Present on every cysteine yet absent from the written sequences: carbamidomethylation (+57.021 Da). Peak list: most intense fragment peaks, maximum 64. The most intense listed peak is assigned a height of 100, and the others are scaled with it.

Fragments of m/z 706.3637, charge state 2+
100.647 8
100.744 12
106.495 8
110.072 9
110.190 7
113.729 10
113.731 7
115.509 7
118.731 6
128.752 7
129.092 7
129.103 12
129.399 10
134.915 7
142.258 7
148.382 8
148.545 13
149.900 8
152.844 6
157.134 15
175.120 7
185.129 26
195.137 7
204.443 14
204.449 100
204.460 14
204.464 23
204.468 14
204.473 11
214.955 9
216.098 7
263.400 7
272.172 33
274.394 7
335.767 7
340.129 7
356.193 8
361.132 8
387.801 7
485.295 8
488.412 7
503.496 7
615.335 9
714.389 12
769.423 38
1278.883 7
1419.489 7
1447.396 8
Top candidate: LASQAGDHFGRPR
Estimated probability: 0.90
PTMs: none
Formula: C60H94N22O18
Precursor mass error: +0.9 ppm
Intensity explained: 24%
Bonds covered: 5 of 12
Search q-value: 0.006
Residues whose order the peaks leave open: L1-A2, S3-D7, H8-F9, G10-R11
Peak assignments: 110.072 imm(H), 157.134 a2, 175.120 y1, 185.129 b2, 272.172 y2, 485.295 y4, 615.335 y5-NH3, 769.423 y6

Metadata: Digestion of the proteins employed trypsin. The peptides were measured on Q Exactive.